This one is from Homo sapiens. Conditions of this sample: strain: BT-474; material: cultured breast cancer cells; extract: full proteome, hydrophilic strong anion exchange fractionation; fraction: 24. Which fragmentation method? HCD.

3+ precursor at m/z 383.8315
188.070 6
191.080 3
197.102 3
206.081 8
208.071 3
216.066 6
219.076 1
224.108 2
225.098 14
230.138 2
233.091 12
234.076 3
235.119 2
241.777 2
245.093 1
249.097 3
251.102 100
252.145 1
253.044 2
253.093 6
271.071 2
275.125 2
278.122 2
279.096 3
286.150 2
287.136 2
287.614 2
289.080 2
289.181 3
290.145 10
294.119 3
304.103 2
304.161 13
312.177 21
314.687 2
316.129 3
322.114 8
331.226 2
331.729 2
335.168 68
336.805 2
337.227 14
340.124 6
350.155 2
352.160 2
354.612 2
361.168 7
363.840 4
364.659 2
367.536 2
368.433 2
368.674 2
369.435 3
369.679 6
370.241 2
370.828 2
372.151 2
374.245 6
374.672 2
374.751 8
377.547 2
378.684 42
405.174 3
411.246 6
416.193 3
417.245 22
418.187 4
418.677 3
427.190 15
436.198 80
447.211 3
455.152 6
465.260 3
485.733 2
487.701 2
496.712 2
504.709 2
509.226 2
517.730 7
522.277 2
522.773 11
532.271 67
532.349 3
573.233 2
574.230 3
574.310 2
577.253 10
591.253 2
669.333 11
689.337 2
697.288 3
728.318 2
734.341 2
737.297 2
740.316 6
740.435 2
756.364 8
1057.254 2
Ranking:
- DYDSHDIER, confident
PTMs: none
Monoisotopic mass: 1148.4734 Da
Cleavages seen: 7 of 8
Taxon: Homo sapiens
Neutral mass: 1148.473 Da
Order taken from the database: E8-R9
Fragment ions:
197.102	int SH-CO
225.098	int SH
251.102	a2
253.093	int HD
279.096	b2
286.150	y2-H2O
287.136	y2-NH3
304.161	y2
322.114	int DSH-H2O
335.168	y5++
340.124	int DSH
369.679	y6-H2O++
378.684	y6++
417.245	y3
427.190	y7-H2O++
436.198	y7++
455.152	int DSHD
517.730	y8++
532.271	y4
669.333	y5
756.364	y6